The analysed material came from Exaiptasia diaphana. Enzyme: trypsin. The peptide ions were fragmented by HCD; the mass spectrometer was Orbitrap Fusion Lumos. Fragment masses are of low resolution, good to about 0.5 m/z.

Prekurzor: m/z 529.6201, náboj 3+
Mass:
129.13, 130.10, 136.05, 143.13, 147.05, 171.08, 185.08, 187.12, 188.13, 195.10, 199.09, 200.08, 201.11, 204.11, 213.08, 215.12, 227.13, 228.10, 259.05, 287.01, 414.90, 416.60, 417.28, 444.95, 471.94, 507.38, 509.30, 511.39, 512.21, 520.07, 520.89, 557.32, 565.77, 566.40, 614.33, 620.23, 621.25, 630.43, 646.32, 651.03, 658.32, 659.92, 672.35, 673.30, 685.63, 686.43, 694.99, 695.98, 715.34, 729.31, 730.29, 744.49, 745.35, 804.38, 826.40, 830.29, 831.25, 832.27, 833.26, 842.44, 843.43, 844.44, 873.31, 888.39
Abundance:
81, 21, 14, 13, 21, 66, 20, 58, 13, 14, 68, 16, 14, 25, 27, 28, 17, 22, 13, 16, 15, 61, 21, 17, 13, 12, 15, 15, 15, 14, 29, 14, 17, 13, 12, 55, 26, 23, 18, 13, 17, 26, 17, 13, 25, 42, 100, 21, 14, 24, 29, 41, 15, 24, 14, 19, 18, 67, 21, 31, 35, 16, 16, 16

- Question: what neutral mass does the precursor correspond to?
  Multiplying (m/z − 1.00728) by 3 gives a neutral mass of 1585.838 Da.

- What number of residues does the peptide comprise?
  The peptide has 14 residues.

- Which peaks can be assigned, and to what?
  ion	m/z
y12++	694.99
y1-H2O	129.13
b2	199.09
a2	171.08
y13++	744.49
y2	204.11
y11++	630.43
y1	147.05
y6	646.32
y8++	444.95
y10++	565.77
y8	888.39
y9++	509.30

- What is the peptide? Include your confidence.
  VVEELENKNSQLGK, 99%